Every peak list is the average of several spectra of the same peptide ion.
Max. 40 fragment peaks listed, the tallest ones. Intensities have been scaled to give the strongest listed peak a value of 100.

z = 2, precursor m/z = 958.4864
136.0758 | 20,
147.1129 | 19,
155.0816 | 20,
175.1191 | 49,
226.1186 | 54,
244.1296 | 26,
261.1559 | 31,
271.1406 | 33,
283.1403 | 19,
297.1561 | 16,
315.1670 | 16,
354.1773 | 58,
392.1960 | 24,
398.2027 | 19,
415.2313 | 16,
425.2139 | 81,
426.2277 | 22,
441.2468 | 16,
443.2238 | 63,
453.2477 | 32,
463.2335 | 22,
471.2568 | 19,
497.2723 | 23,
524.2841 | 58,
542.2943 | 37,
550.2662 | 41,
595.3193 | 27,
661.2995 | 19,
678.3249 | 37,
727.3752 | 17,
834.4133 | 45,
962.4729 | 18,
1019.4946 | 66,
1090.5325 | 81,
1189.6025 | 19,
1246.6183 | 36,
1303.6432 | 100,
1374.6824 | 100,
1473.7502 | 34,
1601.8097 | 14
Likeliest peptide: ATAAGAVAGGVAGQGVQSAMNK
Chance of being right: 0.99
Not ruled out: none
Modifications: none
Calculated mass: 1914.9582 Da
Matched intensity: 83%
Backbone bonds with an ion: 17 of 21
Source protein: Outer membrane lipoprotein SlyB (slyB, P0A905)
Order not shown by the fragments: A1-A3, G5-A6, G15-V16
Peak identities: 147.1129 is y1+ | 155.0816 is b2-H2O+ | 226.1186 is b3-H2O+ | 244.1296 is b3+ | 261.1559 is y2+ | 271.1406 is int. AAGA | 297.1561 is b4-H2O+ | 315.1670 is b4+ | 354.1773 is b5-H2O+ | 392.1960 is y3+ | 415.2313 is a6+ | 425.2139 is b6-H2O+ | 443.2238 is b6+ | 463.2335 is y4+ | 524.2841 is b7-H2O+ | 542.2943 is b7+ | 550.2662 is y5+ | 661.2995 is y6-NH3+ | 678.3249 is y6+ | 727.3752 is b10+ | 834.4133 is y8+ | 962.4729 is y9+ | 1019.4946 is y10+ | 1090.5325 is y11+ | 1189.6025 is y12+ | 1246.6183 is y13+ | 1303.6432 is y14+ | 1374.6824 is y15+ | 1473.7502 is y16+ | 1601.8097 is y18+

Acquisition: The sample is from Escherichia coli. The spectra were recorded with HCD fragmentation.